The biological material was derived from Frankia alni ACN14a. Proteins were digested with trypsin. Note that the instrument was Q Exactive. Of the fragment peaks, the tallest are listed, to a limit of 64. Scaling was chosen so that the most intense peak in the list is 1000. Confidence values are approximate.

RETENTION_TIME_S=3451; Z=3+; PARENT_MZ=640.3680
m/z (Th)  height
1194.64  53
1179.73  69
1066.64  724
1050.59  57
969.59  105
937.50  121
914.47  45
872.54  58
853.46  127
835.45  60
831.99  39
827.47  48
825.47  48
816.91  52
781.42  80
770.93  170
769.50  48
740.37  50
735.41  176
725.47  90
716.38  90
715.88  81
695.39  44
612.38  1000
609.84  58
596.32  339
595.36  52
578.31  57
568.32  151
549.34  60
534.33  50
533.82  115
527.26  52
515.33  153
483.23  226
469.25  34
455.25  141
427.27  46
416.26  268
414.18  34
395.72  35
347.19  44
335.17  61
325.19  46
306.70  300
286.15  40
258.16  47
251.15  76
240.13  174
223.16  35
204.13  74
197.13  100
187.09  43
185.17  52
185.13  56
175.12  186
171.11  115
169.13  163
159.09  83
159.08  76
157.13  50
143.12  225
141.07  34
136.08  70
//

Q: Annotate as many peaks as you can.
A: y1 (175.12); y4 (416.26); y5 (515.33); y6 (612.38); y6^2 (306.70); y7 (725.47); y8 (872.54); y9 (969.59); y10 (1066.64); y10^2 (533.82); y11 (1179.73); b2 (159.08); b7 (740.37); b8 (853.46); b11 (1194.64); y6-17 (595.36); b2-18 (141.07); b3-18 (240.13); b8-18 (835.45); a8 (825.47); int. AL-28 (157.13); int. VP-28 (169.13); int. AL (185.13); int. VP (197.13); int. HL-28 (223.16); int. HL (251.15); int. PVGA (325.19); int. PTFH (483.23); int. PTFHL (596.32)

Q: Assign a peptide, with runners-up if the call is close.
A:
1) ASVPTFHLPPFLPVGALR - very strong, 99%